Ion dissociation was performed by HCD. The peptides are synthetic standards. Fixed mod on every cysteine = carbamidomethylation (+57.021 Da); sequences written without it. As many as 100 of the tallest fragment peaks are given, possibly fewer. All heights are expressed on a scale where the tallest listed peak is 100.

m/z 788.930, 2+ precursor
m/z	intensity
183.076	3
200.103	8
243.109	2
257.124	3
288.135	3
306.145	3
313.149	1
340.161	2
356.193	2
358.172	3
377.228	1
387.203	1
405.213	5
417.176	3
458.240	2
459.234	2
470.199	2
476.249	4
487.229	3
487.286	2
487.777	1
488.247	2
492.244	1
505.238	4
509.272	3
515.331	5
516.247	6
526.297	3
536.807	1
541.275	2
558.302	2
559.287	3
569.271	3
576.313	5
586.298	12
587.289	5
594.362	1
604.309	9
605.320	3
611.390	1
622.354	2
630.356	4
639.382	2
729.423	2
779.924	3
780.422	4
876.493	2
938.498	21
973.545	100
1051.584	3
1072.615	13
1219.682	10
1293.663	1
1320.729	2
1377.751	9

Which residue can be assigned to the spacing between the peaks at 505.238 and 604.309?
With a residue mass of 99.068, valine (V) matches the gap of 99.071.

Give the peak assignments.
  515.331 y5
  630.356 y6
  729.423 y7
  876.493 y8
  973.545 y9
  1072.615 y10
  536.807 y10++
  1219.682 y11
  1320.729 y12
  1377.751 y13
  200.103 b2
  257.124 b3
  358.172 b4
  505.238 b5
  604.309 b6
  183.076 b2-NH3
  340.161 b4-H2O
  487.229 b5-H2O
  586.298 b6-H2O
  576.313 a6
  779.924 precursor-H2O++
  288.135 int GTF-H2O
  306.145 int GTF
  405.213 int GTFV
  516.247 int PFVDG
  780.422 precursor-H2O++ M+1

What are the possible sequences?
AQGTFVPFVDGGILR
Estimated confidence: confident, 99%

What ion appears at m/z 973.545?
The m/z 973.545 peak is y9, meaning the last 9 residues (PFVDGGILR), charge 1+.

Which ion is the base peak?
Peak at m/z 973.545, assigned y9: the last 9 residues (PFVDGGILR), charge 1+.

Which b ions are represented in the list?
b2, b3, b4, b5 and b6.